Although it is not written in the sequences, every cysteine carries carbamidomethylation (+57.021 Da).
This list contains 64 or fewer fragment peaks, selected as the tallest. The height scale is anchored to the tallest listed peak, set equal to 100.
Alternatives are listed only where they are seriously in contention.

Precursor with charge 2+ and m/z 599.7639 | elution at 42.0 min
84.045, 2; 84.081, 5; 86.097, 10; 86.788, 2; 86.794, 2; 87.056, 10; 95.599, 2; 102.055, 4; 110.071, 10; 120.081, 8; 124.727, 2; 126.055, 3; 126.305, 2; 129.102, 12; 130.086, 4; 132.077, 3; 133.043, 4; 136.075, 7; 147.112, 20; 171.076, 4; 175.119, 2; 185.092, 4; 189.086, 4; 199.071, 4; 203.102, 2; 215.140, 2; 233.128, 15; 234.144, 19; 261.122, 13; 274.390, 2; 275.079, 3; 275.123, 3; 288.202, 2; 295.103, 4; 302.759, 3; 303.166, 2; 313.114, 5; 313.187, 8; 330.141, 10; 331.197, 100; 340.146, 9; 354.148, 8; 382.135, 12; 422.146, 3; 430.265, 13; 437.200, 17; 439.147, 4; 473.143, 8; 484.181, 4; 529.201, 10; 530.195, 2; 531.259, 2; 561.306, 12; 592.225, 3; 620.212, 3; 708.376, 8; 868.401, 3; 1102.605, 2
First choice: ESNCFMVPSK (very strong)
Modified residues: only the fixed ones
Elemental formula: C50H79N13O17S2
Precursor error: -2.2 ppm
Matched intensity: 60%
Neutral mass: 1197.513 Da
What each peak is:
  147.112 y1 +K
  234.144 y2 +S
  331.197 y3 +P
  430.265 y4 +V
  561.306 y5 +M
  708.376 y6 +F
  868.401 y7 +C
  129.102 y1-H2O
  130.086 y1-NH3
  313.187 y3-H2O
  199.071 b2-H2O
  313.114 b3-H2O
  473.143 b4-H2O
  620.212 b5-H2O
  102.055 a1
  189.086 a2
  185.092 internal PS
  275.079 internal NC
  422.146 internal NCF
  439.147 internal CFM
  84.045 Imm-E-H2O
  84.081 Imm-K-NH3
  87.056 Imm-N
  120.081 Imm-F
  133.043 Imm-C(cam)

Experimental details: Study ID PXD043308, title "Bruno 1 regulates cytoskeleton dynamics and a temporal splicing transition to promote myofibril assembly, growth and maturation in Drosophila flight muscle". The material is from Drosophila melanogaster. Experimental condition: material: flight muscle. The protein sample was treated with trypsin for digestion. Instrument: Q Exactive HF, HCD.